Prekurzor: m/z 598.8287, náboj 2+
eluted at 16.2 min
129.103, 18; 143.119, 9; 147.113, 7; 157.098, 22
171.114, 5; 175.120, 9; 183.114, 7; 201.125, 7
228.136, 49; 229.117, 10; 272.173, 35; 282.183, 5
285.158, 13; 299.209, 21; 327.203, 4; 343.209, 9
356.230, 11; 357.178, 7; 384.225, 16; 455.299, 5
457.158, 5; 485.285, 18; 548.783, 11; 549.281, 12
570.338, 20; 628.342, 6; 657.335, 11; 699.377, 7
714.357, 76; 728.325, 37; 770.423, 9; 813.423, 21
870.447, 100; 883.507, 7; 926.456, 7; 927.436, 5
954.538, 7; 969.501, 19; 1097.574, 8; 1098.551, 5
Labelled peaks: a2 = 129.10, int. AV-CO = 143.12, b2 = 157.10, int. AV = 171.11, y1 = 175.12, b3 = 228.14, int. GAVG = 285.16, a4 = 299.21, b4 = 327.20, a5 = 356.23, b5 = 384.23, y4 = 485.29, y6 = 657.34, y7 = 714.36, y8 = 813.42, y9 = 870.45, y12 = 1097.57
Interpretation: VGAVGVGGDNPVR
Confidence: 0.99
Other contenders: nothing close
Modifications: none
Chemical formula: C50H85N17O17
Calculated monoisotopic mass: 1195.6309 Da
Precursor error: +9.9 ppm
Backbone bonds with an ion: 9 of 12
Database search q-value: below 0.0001
From protein: 4-hydroxy-3-methylbut-2-en-1-yl diphosphate synthase (flavodoxin) (ispG, A0A4P6HJW6)
Protein positions: 18-30
Residues the ladder does not order: G8-D9, N10-V12

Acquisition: Sample conditions: material: cells; genotype: wild type; treatment: electron donor: methanol; dose: 20 mM; medium: sulfate basal medium with cobalt and vitamin B12; time: mid-exponential phase. Digest: trypsin. Acquired on Orbitrap Exploris 480 with HCD.